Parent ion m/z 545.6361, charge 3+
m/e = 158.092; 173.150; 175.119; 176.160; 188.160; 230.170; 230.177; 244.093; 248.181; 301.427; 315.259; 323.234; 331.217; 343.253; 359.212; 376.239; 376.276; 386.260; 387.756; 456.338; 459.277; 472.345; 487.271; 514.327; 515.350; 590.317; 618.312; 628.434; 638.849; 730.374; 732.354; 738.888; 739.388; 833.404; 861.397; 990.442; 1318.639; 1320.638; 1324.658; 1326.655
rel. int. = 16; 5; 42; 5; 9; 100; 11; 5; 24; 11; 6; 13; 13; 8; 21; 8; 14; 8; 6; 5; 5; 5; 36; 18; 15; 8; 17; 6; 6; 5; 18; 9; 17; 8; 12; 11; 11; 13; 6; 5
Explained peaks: {"y1 +R": 175.119, "y3^2+ +LK(tmt)": 323.234, "y4^2+ +E": 387.756, "y8^2+": 638.849, "b1 +(tmt)-E": 359.212, "b2 +Q": 487.271, "b3 +M": 618.312, "b4 +N": 732.354, "b5 +E": 861.397, "b6 +E": 990.442, "y1-NH3": 158.092, "y2-NH3": 515.350, "y3-NH3": 628.434, "a1": 331.217, "a2": 459.277, "a3": 590.317, "a5": 833.404, "internal-NE": 244.093, "intact tag": 230.170}
Candidates, best first: {"(tmt)-EQMNEELK(tmt)R": "99%"}
Mods: a TMT 6/10/11-plex tag on the N-terminus and a TMT 6/10/11-plex tag on K8 | Formula: C63[13C]8H121N17[15N]2O22S | Theoretical neutral mass: 1633.8863 Da | Bond coverage: 7 of 8 | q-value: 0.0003 | Order taken from the database: L7-K8

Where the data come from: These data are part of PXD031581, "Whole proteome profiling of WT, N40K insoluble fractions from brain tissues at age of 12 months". Organism: Mus musculus. Conditions of this sample: run type: fraction series; material: hippocampus; time: 12 months of age; extract: RIPA-insoluble fraction (8 M urea, 2% SDS); tmt mix: wild type and N40K transgenic; fraction: 29. The enzyme used for digestion was trypsin. MS/MS on Q Exactive HF, fragmentation by HCD.